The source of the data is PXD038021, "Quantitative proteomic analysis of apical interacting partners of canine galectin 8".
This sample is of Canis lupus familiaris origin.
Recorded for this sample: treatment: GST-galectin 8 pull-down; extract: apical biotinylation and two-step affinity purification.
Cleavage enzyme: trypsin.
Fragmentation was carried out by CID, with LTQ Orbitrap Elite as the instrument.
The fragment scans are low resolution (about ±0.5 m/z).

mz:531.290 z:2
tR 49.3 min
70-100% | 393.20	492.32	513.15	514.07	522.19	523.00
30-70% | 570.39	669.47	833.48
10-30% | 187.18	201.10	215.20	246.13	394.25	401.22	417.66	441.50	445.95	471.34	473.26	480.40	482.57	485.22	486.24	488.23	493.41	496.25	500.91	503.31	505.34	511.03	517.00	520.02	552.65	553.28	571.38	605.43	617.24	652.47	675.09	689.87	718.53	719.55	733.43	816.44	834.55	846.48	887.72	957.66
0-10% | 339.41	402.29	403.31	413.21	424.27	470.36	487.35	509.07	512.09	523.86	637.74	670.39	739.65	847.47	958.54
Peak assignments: 492.32 = y(4), 393.20 = y(3), 522.19 = precursor-H2O++, 833.48 = y(7), 669.47 = b(6), 570.39 = b(5), 719.55 = y(6), 493.41 = y(4) iso1, 553.28 = b(5)-NH3, 246.13 = y(2), 605.43 = y(5), 201.10 = a(2), 816.44 = b(7), 834.55 = y(7) iso1, 571.38 = b(5) iso1, 394.25 = y(3) iso1, 670.39 = b(6) iso1
Hits:
#1 DLNNLVFAR | firm
Elemental formula: C47H76N14O14
Bond coverage: 6 of 8
Neutral mass: 1060.565 Da